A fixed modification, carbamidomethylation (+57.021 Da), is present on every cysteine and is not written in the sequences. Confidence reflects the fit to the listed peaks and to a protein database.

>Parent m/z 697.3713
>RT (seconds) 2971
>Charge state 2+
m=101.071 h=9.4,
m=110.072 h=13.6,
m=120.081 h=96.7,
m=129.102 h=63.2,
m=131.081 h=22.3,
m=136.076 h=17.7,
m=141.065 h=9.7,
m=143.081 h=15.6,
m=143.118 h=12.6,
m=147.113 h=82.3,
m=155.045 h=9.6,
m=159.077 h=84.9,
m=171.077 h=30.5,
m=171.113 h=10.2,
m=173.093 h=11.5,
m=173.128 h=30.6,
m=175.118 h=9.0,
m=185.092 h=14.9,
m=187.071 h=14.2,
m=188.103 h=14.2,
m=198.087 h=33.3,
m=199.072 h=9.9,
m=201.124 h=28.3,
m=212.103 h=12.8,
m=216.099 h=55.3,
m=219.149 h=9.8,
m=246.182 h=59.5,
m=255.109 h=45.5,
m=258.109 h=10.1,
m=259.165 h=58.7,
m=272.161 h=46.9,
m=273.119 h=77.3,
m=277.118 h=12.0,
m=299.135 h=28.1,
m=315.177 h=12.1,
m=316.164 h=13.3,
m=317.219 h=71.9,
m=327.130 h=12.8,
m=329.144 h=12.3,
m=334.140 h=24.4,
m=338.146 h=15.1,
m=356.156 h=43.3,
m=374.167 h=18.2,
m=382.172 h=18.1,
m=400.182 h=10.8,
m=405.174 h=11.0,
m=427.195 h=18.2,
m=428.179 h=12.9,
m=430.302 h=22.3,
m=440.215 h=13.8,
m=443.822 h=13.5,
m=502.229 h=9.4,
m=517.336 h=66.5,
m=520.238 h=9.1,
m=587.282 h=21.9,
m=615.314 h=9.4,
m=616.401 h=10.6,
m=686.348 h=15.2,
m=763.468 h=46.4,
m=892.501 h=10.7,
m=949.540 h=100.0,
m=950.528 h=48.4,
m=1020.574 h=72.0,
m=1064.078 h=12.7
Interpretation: TGNTAGEFVSIAVK, 0.99
PTMs: none
Chemical formula: C61H100N16O21
Calculated mass: 1392.7249 Da
Error: +2.3 ppm
Share of listed intensity explained: 73%
Cleavages seen: 12 of 13
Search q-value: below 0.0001
Observed mass: 1392.728 Da
Order taken from the database: T1-G2
Ion assignments: y9 949.540; imm(F) 120.081; b2 159.077; y1 147.113; b3 273.119; y10 1020.574; y3 317.219; y5 517.336; y1-H2O 129.102; y2 246.182; NT internal 216.099; SIA internal 272.161; y7 763.468; b3-H2O 255.109; b4-H2O 356.156; NT-H2O internal 198.087; SI-CO internal 173.128; SI internal 201.124; GEF internal 334.140; a2 131.081; y4 430.302; b5-H2O 427.195; b4 374.167; GE internal 187.071; NT-CO internal 188.103; b5-NH3 428.179; AV-CO internal 143.118; EF internal 277.118; TA internal 173.093; y8 892.501; y6 616.401; AV internal 171.113; AGE internal 258.109; b2-H2O 141.065; b6 502.229

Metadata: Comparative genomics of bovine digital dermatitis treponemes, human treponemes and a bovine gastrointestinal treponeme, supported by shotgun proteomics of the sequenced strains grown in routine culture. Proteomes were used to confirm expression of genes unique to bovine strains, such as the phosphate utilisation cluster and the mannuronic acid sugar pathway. The sample: material: cell pellet. Proteins were subjected to digestion with trypsin. The spectra were recorded on Q Exactive.